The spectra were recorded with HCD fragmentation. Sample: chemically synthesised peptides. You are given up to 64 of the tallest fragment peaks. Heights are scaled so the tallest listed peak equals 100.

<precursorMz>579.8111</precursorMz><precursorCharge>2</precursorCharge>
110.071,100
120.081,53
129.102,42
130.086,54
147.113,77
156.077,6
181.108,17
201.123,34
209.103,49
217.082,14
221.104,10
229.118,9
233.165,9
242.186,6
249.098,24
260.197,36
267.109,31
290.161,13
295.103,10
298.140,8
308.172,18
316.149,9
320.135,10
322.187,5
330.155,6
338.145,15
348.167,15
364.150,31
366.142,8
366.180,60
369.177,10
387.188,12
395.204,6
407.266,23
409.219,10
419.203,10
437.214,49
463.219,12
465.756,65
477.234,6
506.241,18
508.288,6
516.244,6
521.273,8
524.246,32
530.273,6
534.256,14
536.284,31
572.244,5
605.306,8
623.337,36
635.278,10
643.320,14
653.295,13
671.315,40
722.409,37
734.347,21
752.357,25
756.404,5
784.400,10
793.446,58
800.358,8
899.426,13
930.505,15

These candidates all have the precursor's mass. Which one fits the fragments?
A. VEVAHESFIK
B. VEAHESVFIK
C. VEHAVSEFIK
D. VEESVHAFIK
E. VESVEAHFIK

Selected: C, VEHAVSEFIK. b and y ions matched to peaks: 11 for A, 12 for B, 15 for C, 9 for D and 10 for E.

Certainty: confident
Fragment ions:
imm H: 110.071
y1: 147.113
y8^2: 465.756
b3: 366.180
y7: 793.446
y1-17: 130.086
imm F: 120.081
HA internal: 209.103
b4: 437.214
y1-18: 129.102
y6: 722.409
y2: 260.197
y5: 623.337
a2: 201.123
b5: 536.284
EH internal: 267.109
SEF internal: 364.150
b7: 752.357
EH-18 internal: 249.098
y3: 407.266
b7-18: 734.347
HAV internal: 308.172
HA-28 internal: 181.108
b3-18: 348.167
EHA internal: 338.145
y8: 930.505
SE internal: 217.082
b8: 899.426
VSEF internal: 463.219
AVSE internal: 387.188
EHA-18 internal: 320.135
b4-18: 419.203
a4: 409.219
b2: 229.118
VSE internal: 316.149
VSE-18 internal: 298.140
b6-18: 605.306
y9-18^2: 521.273
y2-18: 242.186
HAVS internal: 395.204
SEFI internal: 477.234
a5: 508.288
y9^2: 530.273